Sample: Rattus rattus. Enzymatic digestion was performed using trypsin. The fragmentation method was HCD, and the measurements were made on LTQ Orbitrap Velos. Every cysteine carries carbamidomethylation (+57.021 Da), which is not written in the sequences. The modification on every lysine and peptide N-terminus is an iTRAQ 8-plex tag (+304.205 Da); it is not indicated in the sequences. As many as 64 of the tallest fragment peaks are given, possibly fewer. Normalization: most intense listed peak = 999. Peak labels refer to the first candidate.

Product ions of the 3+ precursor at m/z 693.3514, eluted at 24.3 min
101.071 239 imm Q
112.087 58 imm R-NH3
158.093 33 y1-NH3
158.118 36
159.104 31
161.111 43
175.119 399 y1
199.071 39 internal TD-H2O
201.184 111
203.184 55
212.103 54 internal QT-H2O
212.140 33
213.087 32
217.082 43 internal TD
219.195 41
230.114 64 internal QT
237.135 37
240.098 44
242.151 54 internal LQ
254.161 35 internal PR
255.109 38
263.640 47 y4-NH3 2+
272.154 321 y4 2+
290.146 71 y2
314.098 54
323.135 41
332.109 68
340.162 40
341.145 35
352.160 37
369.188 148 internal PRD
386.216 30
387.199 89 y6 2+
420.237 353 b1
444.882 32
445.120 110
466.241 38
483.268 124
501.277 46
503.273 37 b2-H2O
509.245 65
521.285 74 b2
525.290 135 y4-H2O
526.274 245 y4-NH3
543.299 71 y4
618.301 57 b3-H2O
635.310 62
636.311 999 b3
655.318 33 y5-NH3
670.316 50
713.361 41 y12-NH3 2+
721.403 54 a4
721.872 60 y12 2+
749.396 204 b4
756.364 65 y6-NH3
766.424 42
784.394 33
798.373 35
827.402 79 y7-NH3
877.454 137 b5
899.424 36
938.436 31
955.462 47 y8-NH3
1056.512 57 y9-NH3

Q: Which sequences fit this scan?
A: DTDLQQTQATEPRDR
Probability: 0.99

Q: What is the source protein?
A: Microtubule-associated protein 1A (Map1a, P34926, Rattus norvegicus), residues 1426 to 1440 (not unique: other genes encoding it, 2).

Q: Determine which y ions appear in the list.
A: y1, y2, y4, y6 and y12.

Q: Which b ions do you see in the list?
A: b1, b2, b3, b4 and b5.

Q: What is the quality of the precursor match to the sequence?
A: That is an error of -0.9 ppm, since the calculated m/z is 693.3520.